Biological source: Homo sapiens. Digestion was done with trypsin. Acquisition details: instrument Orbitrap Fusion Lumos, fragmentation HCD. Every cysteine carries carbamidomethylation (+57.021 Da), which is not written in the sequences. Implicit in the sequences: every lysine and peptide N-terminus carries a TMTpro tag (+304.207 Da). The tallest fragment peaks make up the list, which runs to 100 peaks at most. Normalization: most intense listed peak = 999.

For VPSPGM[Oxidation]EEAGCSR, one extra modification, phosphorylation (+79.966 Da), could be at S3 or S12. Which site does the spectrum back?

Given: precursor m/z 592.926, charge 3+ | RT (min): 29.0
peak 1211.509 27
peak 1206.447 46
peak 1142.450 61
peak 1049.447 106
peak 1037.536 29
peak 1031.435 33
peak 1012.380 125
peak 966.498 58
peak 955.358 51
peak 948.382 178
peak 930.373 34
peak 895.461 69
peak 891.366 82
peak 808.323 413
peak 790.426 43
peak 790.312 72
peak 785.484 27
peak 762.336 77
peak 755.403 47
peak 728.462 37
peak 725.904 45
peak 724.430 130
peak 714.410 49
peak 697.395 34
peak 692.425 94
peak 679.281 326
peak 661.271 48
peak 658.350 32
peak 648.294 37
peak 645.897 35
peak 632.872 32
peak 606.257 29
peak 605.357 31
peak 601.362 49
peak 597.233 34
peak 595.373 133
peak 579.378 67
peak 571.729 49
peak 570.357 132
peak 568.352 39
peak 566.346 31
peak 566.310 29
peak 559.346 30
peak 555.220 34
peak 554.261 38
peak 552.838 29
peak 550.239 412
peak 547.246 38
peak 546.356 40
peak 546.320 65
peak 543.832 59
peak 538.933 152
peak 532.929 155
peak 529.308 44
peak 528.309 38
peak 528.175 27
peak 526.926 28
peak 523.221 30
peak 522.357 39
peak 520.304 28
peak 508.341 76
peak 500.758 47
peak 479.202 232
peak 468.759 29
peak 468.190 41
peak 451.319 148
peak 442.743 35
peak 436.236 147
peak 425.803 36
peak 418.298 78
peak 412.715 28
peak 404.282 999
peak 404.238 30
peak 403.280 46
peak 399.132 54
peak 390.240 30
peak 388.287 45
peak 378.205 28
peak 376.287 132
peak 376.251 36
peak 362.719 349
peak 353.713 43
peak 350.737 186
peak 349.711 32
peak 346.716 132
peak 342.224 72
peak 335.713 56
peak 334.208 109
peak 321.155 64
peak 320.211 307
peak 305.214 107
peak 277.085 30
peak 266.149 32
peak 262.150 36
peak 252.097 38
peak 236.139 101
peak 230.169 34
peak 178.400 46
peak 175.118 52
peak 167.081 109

The observation of y5 at 550.239, y6 at 679.281 and y7 at 808.323 is consistent with S3 and inconsistent with S12. VPS[Phospho]PGM[Oxidation]EEAGCSR, with S3 as the site.

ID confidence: 0.99
Interpreted peaks:
175.118: y1
262.150: y2
305.214: whole tag
376.287: a1
404.282: b1
479.202: y4
523.221: y10-CH4SO++
550.239: y5
555.220: y10++
570.357: b3-H3PO4
661.271: y6-H2O
679.281: y6
724.430: b5-H3PO4
790.312: y7-H2O
808.323: y7
891.366: y8-CH4SO
948.382: y9-CH4SO
955.358: y8
1012.380: y9